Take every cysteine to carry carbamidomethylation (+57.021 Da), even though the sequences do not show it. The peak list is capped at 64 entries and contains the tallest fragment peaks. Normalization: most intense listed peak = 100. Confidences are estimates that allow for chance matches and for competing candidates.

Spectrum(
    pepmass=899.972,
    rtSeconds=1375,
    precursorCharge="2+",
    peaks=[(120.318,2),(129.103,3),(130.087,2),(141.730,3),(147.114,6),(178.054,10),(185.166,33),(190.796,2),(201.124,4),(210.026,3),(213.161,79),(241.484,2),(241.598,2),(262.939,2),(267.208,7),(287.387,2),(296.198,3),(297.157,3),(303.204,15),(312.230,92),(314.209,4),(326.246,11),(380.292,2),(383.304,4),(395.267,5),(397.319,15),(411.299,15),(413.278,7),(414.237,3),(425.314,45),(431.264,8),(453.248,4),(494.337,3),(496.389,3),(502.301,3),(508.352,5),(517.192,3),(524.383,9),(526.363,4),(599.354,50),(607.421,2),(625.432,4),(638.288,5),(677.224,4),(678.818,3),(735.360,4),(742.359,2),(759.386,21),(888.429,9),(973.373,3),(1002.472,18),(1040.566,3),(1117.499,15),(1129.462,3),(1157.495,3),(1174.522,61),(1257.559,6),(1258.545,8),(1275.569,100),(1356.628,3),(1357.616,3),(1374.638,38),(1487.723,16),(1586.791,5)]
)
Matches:
1. VIVLVTGDNECPAQGVK | near certain
PTMs: only the fixed ones
Molecular formula: C77H131N21O26S
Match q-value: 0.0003
Measured neutral mass: 1797.929 Da
Labelled peaks: 129.10 y1-H2O, 130.09 y1-NH3, 147.11 y1, 185.17 a2, 201.12 int VT, 213.16 b2, 296.20 int LVT-H2O, 297.16 int PAQ, 303.20 y3, 312.23 b3, 314.21 int LVT, 326.25 int IVL, 397.32 a4, 413.28 int VLVT, 414.24 y4-NH3, 425.31 b4, 431.26 y4, 453.25 int PAQGV, 496.39 a5, 502.30 y5, 524.38 b5, 599.35 y6, 607.42 b6-H2O, 625.43 b6, 638.29 y12++, 678.82 y13-H2O++, 735.36 y14-H2O++, 742.36 y7-NH3, 759.39 y7, 888.43 y8, 1002.47 y9, 1040.57 b10, 1117.50 y10, 1157.50 y11-NH3, 1174.52 y11, 1257.56 y12-H2O, 1258.55 y12-NH3, 1275.57 y12, 1356.63 y13-H2O, 1357.62 y13-NH3, 1374.64 y13, 1487.72 y14, 1586.79 y15

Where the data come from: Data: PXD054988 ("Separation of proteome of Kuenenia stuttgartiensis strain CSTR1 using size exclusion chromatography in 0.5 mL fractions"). The sample is from Candidatus Kuenenia stuttgartensis. Sample details: run type: fraction series; strain: CSTR1; material: cell extract; extract: size exclusion fraction F3 (0.5 mL); fraction: F3. The digestion used trypsin. MS instrument: Orbitrap Fusion | fragmentation: HCD.